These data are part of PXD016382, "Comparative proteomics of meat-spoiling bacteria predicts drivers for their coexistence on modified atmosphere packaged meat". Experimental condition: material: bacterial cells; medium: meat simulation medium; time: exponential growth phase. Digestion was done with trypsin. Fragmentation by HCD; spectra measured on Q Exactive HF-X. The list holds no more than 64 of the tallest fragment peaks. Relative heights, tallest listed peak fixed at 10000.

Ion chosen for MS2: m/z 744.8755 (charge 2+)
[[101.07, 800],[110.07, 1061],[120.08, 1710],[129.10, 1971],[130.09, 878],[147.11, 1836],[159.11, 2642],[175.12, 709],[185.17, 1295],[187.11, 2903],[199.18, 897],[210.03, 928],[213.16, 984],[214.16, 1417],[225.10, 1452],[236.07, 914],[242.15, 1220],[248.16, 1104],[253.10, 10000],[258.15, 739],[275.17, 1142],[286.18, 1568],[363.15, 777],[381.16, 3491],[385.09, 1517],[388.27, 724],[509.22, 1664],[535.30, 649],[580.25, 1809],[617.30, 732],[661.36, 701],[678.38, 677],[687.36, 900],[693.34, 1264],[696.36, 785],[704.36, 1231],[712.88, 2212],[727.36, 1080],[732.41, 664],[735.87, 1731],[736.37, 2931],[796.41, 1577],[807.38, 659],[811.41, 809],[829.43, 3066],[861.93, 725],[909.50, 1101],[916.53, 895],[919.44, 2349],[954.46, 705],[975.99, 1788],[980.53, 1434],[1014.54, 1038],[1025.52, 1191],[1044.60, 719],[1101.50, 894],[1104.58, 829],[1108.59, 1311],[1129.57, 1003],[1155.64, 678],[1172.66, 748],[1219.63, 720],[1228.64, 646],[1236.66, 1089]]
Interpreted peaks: 253.10 b2, 381.16 b3, 736.37 precursor-NH3++, 712.88 precursor-CH4SO++, 129.10 y1-H2O, 147.11 y1, 580.25 b5, 735.87 precursor-H2O++, 120.08 immonium F, 509.22 b4, 796.41 y6, 225.10 a2, 980.53 y8, 214.16 int LQ-CO, 1108.59 y9, 693.34 b6, 242.15 int LQ, 275.17 y2, 909.50 y7, 1236.66 y10, 110.07 immonium H, 687.36 y11++, 916.53 y8-CH4SO, 1101.50 b9, 130.09 y1-NH3, 101.07 immonium Q, 363.15 b3-H2O, 1172.66 y10-CH4SO, 258.15 y2-NH3, 1219.63 y10-NH3, 1044.60 y9-CH4SO, 954.46 b8, 732.41 y6-CH4SO, 807.38 b7, 535.30 y4
Possible identities:
* DHQQAINFM(ox)LQK: 0.99
Calculated monoisotopic mass: 1487.7191 Da
Error: +11.6 ppm
Bonds covered: 11 of 11
Neutral mass: 1487.736 Da
Residues whose order the peaks leave open: none